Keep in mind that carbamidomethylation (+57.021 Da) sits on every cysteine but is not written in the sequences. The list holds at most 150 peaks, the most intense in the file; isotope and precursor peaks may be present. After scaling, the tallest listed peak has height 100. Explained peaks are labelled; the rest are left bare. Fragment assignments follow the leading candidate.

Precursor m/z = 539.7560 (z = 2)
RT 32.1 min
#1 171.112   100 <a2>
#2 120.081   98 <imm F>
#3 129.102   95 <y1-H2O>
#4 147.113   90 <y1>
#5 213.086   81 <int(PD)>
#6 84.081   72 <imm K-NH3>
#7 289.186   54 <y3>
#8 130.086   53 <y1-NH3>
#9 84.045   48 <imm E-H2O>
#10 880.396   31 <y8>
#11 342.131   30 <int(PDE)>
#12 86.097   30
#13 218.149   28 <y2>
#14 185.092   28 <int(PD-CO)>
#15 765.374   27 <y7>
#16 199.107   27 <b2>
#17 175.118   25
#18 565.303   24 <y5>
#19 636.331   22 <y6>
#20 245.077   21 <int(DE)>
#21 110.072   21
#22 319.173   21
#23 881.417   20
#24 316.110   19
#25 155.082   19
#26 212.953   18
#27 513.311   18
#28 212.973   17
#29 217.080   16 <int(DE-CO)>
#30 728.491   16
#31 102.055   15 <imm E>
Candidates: {"TPDEAFEAAK": 0.99}
Mods: none
Calculated monoisotopic mass: 1077.4979 Da
Error: -0.4 ppm
Bonds covered: 7 of 9
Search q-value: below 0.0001
Observed mass: 1077.497 Da
Residues whose order the peaks leave open: T1-P2, F6-E7

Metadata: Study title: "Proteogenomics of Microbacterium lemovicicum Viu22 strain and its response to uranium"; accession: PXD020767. Species sampled: Microbacterium sp. LEw-1055. Sample conditions: strain: Viu22. Digestion protease: trypsin. MS instrument: Q Exactive HF.